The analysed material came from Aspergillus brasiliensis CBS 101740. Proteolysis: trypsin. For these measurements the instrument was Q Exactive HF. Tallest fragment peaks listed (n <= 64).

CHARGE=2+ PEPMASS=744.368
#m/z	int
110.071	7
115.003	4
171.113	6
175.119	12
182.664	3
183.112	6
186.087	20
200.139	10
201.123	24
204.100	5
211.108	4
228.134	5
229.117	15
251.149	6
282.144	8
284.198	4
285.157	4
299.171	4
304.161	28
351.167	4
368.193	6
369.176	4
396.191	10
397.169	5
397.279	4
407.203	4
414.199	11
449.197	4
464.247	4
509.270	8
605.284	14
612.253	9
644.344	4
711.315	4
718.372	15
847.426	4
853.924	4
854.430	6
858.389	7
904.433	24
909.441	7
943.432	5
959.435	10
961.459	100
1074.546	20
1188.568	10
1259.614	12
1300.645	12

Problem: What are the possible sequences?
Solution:
1. EVANIGGELSVDER (confidence 99%)

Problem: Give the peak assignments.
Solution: y9 at 961.459, y2 at 304.161, a2 at 201.123, y8 at 904.433, int(AN) at 186.087, y10 at 1074.546, b2 at 229.117, y6 at 718.372, y5 at 605.284, y12 at 1259.614, y1 at 175.119, b4 at 414.199, y11 at 1188.568, int(NI-CO) at 200.139, b4-H2O at 396.191, b3-H2O at 282.144, b5-H2O at 509.270, int(VA) at 171.113, y9-H2O at 943.432, int(NI) at 228.134, b4-NH3 at 397.169, y7 at 847.426, int(ANI) at 299.171, int(VAN) at 285.157, b2-H2O at 211.108

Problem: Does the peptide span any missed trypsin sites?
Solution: Zero missed sites.

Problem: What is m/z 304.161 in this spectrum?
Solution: Ion: y2. m/z: 304.161. Corresponds to the last 2 residues (ER), charge 1+.

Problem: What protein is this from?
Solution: 14-3-3 domain-containing protein (ASPBRDRAFT_197436, A0A1L9UGE7), residues 58 to 71.